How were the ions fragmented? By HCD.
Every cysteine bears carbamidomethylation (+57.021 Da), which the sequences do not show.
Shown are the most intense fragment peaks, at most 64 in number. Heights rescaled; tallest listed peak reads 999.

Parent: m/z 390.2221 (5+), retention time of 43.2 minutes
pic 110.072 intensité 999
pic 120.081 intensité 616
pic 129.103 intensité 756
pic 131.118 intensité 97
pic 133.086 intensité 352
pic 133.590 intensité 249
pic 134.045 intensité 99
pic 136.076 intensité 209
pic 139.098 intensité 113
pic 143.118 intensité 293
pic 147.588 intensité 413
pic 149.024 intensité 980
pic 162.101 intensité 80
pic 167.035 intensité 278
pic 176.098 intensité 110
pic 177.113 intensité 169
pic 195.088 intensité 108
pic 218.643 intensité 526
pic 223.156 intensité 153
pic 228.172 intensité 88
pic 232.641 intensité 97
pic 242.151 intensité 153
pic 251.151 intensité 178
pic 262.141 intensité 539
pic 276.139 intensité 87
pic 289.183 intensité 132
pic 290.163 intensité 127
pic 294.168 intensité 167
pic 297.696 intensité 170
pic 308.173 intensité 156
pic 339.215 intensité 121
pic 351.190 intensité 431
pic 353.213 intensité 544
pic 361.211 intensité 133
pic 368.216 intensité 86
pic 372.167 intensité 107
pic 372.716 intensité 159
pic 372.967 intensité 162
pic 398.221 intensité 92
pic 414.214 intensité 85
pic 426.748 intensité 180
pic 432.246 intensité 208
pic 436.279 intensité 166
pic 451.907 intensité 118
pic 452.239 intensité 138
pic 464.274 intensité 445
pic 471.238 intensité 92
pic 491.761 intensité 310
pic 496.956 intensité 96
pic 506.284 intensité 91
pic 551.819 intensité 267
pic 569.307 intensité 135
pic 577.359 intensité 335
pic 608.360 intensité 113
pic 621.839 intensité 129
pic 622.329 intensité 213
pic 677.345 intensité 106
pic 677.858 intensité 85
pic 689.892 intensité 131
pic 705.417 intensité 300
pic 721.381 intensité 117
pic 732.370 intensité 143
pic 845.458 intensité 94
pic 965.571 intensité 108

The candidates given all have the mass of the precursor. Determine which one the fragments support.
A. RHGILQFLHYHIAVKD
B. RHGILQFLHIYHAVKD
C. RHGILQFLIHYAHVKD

RHGILQFLHIYHAVKD, choice B. The b and y ion matches total 21 for A, 25 for B and 21 for C.

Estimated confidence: secure
Peak annotations:
| m/z | ion |
|---|---|
| 110.072 | imm H |
| 120.081 | imm F |
| 134.045 | y1 |
| 136.076 | imm Y |
| 147.588 | b2^2 |
| 176.098 | b3^2 |
| 195.088 | int. HG |
| 223.156 | int. LH-CO |
| 228.172 | int. VK |
| 232.641 | b4^2 |
| 242.151 | int. LQ |
| 251.151 | int. LH |
| 262.141 | y2 |
| 289.183 | b5^2 |
| 294.168 | b2 |
| 308.173 | int. HGI |
| 351.190 | b3 |
| 353.213 | b6^2 |
| 361.211 | y3 |
| 368.216 | b9^3 |
| 372.167 | int. YHA |
| 398.221 | int. FLH |
| 414.214 | int. HIY |
| 426.748 | b7^2 |
| 432.246 | y4 |
| 436.279 | a4 |
| 464.274 | b4 |
| 471.238 | int. YHAV |
| 491.761 | y8^2 |
| 551.819 | b9^2 |
| 569.307 | y5 |
| 577.359 | b5 |
| 608.360 | b10^2 |
| 621.839 | y10^2 |
| 689.892 | b11^2 |
| 705.417 | b6 |
| 732.370 | y6 |
| 845.458 | y7 |
| 965.571 | b8 |